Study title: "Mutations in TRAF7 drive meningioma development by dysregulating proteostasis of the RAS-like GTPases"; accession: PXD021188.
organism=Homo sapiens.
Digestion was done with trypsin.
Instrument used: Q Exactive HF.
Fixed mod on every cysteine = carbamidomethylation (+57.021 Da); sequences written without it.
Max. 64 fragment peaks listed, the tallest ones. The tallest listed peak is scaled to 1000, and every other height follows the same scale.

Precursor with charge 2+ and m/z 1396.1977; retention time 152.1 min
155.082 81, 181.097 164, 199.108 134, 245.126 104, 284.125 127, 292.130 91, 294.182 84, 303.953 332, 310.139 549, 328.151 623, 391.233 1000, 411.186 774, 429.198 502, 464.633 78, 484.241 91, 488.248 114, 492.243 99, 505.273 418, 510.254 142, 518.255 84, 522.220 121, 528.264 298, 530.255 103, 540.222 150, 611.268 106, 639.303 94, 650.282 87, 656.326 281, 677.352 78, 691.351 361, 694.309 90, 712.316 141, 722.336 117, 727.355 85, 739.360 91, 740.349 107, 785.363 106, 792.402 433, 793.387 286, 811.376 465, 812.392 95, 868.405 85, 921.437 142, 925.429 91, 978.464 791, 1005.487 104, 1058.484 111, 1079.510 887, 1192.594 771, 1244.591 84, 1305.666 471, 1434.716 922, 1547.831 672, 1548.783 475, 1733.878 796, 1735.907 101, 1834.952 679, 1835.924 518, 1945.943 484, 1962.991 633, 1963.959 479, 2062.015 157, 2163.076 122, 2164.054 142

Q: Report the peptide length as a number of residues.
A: It has 24 residues.

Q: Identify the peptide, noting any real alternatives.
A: ATEPTETVQTWIELLTGETWNPFK
Reliability: 99%

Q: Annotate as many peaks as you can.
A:
b2-H2O	155.082
internal-PT-H2O	181.097
internal-PT	199.108
internal-PF	245.126
b3-H2O	284.125
y2	294.182
internal-TEP-H2O	310.139
internal-TEP	328.151
y3	391.233
internal-TEPT	429.198
y4-NH3	488.248
y4	505.273
internal-PTETV	528.264
internal-TWIE	530.255
b6-H2O	611.268
internal-PTETVQ	656.326
y5	691.351
b7-H2O	712.316
y6	792.402
b8-H2O	811.376
y7	921.437
y8	978.464
b10	1058.484
y9	1079.510
y10	1192.594
b11	1244.591
y11	1305.666
y12	1434.716
y13	1547.831
y14	1733.878
y15	1834.952
y16-NH3	1945.943
y16	1962.991
y18	2163.076